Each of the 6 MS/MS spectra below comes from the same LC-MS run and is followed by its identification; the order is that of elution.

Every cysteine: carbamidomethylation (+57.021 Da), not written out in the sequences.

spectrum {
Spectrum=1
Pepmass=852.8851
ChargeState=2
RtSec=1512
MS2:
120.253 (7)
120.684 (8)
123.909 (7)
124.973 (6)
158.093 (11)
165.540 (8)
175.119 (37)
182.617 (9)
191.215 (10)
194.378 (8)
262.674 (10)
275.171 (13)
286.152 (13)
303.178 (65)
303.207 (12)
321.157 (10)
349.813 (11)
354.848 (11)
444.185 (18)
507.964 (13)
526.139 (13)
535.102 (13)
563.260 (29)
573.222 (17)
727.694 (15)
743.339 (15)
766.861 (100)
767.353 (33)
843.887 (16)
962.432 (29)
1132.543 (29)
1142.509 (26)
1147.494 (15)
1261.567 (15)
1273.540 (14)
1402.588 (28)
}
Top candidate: GDRDEGIAQAEMEQR (0.99)
Annotated peaks:
y13^2: 766.861
y2: 303.178
y1: 175.119
y8: 962.432
y4: 563.260
y10: 1132.543
b13: 1402.588
b11: 1142.509
b4: 444.185
b5: 573.222
parent-H2O^2: 843.887
y11: 1261.567
b7: 743.339
b12: 1273.540
y2-NH3: 286.152
y1-NH3: 158.093

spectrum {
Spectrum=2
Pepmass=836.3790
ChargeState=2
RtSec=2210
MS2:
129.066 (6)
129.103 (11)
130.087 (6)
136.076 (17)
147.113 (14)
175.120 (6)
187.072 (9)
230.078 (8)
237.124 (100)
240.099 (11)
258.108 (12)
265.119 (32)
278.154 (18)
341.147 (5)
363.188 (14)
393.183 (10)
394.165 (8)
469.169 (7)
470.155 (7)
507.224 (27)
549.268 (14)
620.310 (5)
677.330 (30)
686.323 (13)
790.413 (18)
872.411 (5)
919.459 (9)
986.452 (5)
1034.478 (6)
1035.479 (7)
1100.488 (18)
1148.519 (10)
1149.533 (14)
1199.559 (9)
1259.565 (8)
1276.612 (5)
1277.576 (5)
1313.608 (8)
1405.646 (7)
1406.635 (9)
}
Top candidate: ADATNVNNWHWSEK (0.99)
Annotated peaks:
y8: 1100.488
y4: 549.268
y1: 147.113
y3: 363.188
b7: 686.323
b3: 258.108
y1-H2O: 129.103
b3-H2O: 240.099
b2: 187.072
y9: 1199.559
y10: 1313.608
y1-NH3: 130.087
b4-H2O: 341.147
y6: 872.411

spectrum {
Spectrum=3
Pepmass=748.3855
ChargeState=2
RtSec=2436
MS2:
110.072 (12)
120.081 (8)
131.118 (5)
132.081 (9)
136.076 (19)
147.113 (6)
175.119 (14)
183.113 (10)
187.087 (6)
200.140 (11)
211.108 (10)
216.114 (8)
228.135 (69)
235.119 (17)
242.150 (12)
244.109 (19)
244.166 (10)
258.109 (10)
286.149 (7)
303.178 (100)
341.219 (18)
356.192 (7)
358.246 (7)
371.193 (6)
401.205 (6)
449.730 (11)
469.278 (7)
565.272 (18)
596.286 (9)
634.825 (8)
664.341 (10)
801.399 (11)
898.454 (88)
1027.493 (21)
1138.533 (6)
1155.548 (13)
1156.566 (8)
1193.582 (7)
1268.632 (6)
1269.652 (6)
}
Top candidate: LNLQEPHVFDQR (0.99)
Annotated peaks:
y2: 303.178
y7: 898.454
b2: 228.135
y8: 1027.493
y4: 565.272
b3: 341.219
internal PH: 235.119
y1: 175.119
y9: 1155.548
internal LQ: 242.150
imm H: 110.072
y7^2: 449.730
a2: 200.140
y6: 801.399
internal QE: 258.109
b2-NH3: 211.108
y5: 664.341
internal PHVFD: 596.286
imm F: 120.081
y10^2: 634.825
b4: 469.278
b10: 1193.582
y2-NH3: 286.149
internal NLQ: 356.192
y9-NH3: 1138.533
y6^2: 401.205
internal LQE: 371.193
y10: 1268.632

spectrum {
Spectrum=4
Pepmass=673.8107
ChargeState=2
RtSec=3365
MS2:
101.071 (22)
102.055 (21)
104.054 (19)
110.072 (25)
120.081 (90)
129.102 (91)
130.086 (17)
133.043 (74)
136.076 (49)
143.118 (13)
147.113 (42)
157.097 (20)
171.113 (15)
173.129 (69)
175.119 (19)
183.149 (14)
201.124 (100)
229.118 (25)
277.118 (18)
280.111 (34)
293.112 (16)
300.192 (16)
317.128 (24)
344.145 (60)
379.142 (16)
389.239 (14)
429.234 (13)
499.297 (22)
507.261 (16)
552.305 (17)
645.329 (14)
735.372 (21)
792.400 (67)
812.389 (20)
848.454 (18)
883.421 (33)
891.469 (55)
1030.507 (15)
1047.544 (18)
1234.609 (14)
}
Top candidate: GVCFAMEYLEK (0.99)
Annotated peaks:
a2: 129.102
imm F: 120.081
imm C(cam): 133.043
imm Y: 136.076
y1: 147.113
y7: 883.421
b3: 317.128
imm E: 102.055
y6: 812.389
b2: 157.097
imm M: 104.054
y1-NH3: 130.086
y4: 552.305
internal CFA: 379.142
y8: 1030.507
y3: 389.239
Apparently also in the isolation window: IDDIVFNLENR [z=2] - y1 175.119, b2 229.118, b3 344.145, y5 645.329, y6 792.400, y7 891.469, y10 1234.609

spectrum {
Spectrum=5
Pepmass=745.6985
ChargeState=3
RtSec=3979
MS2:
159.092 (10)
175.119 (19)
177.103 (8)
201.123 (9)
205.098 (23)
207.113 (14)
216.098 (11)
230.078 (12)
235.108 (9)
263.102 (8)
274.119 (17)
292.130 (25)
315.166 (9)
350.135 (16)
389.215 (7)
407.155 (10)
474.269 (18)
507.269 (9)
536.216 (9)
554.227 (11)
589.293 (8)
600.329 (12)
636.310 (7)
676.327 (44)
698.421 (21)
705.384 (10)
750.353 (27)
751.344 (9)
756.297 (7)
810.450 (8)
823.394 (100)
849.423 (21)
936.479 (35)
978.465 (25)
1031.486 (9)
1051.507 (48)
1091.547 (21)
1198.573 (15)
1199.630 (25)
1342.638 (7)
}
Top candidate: WNTENQLGTVIEVNEQFGR at M+1 (0.90)
Annotated peaks:
y6: 750.353
y8: 978.465
y7: 849.423
y9: 1091.547
y1: 175.119
imm W: 159.092
y4: 507.269
y5: 636.310
b6-NH3: 756.297

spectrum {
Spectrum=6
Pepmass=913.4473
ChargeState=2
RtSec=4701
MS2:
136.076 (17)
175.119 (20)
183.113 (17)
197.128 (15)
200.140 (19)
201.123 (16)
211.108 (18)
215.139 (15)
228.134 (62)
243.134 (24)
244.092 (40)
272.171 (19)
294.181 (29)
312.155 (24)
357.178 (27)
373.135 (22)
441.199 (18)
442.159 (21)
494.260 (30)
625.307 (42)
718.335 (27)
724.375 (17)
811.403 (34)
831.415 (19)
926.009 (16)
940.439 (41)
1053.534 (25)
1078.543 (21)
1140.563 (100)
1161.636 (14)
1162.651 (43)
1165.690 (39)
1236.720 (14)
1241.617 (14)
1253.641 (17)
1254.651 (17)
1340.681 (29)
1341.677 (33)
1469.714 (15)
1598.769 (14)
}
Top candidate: LNEESISLESVMAEFK (0.99)
Annotated peaks:
y10: 1140.563
b2: 228.134
y5: 625.307
y8: 940.439
internal NE: 244.092
y7: 811.403
y12+i: 1341.677
y4: 494.260
y12: 1340.681
y2: 294.181
b3: 357.178
y9: 1053.534
internal LE: 243.134
internal NEE: 373.135
a2: 200.140
b2-NH3: 211.108
y11+i: 1254.651
y11: 1253.641
internal SI-H2O: 183.113
y6: 724.375
internal SI: 201.123
internal LE-CO: 215.139
y13: 1469.714
y14: 1598.769

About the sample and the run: Apparently 1 µg total protein injected on a Q Exactive with a 12 cm column at room temperature; acetic acid may have been used in extraction. Digestion was done with trypsin. Fragmentation was carried out by HCD.